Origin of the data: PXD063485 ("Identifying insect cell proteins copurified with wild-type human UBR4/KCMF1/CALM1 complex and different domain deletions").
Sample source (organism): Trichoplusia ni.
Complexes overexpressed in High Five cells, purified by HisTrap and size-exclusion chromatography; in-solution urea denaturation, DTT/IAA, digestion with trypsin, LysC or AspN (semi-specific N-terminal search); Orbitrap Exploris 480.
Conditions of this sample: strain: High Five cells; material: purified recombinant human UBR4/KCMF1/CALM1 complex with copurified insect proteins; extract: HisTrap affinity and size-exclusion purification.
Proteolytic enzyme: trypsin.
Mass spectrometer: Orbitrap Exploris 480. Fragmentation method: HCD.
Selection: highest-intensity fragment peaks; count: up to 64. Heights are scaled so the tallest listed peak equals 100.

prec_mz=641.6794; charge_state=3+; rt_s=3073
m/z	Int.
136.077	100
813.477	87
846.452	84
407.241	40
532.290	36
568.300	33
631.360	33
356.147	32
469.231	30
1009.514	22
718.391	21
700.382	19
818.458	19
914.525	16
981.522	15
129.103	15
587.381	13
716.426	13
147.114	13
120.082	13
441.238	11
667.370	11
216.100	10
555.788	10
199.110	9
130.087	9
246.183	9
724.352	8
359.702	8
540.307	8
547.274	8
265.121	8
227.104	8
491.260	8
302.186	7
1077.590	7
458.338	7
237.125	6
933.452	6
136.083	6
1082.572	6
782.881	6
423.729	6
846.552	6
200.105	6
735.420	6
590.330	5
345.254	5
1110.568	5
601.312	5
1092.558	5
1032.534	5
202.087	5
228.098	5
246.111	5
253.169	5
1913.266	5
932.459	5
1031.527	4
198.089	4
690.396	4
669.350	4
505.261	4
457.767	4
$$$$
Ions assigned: 147.114 [y(1) +K], 246.183 [y(2) +V], 345.254 [y(3) +V], 458.338 [y(4) +I], 587.381 [y(5) +E], 716.426 [y(6) +E], 813.477 [y(7) +P], 407.241 [y(7)++], 914.525 [y(8) +T], 457.767 [y(8)++], 1077.590 [y(9) +Y], 532.290 [b(4)], 631.360 [b(5) +V], 718.391 [b(6) +S], 359.702 [b(6)++], 846.452 [b(7) +Q], 423.729 [b(7)++], 1009.514 [b(8) +Y], 505.261 [b(8)++], 1110.568 [b(9) +T], 555.788 [b(9)++], 129.103 [y(1)-H2O], 130.087 [y(1)-NH3], 253.169 [b(2)-NH3], 700.382 [b(6)-H2O], 1092.558 [b(9)-H2O], 547.274 [b(9)-NH3++], 724.352 [b(12)-H2O++], 690.396 [a(6)], 818.458 [a(7)], 981.522 [a(8)], 1082.572 [a(9)], 198.089 [int(SQ-H2O)], 199.110 [int(TP)], 216.100 [int(SQ)], 227.104 [int(PE)], 237.125 [int(YT-CO)], 265.121 [int(YT)], 356.147 [int(PEE)], 469.231 [int(PEEI)], 568.300 [int(PEEIV)], 667.370 [int(PEEIVV)], 120.082 [Imm-F], 136.077 [Imm-Y]
Rank 1: LRFDVSQYTPEEIVVK
Certainty: 0.99
Other possibilities: none
Mods: none
Molecular formula: C88H139N21O27
Monoisotopic mass: 1922.0149 Da
Error: +0.7 ppm
Cleavages seen: 12 of 15
Precursor neutral mass: 1922.016 Da
Order taken from the database: L1-D4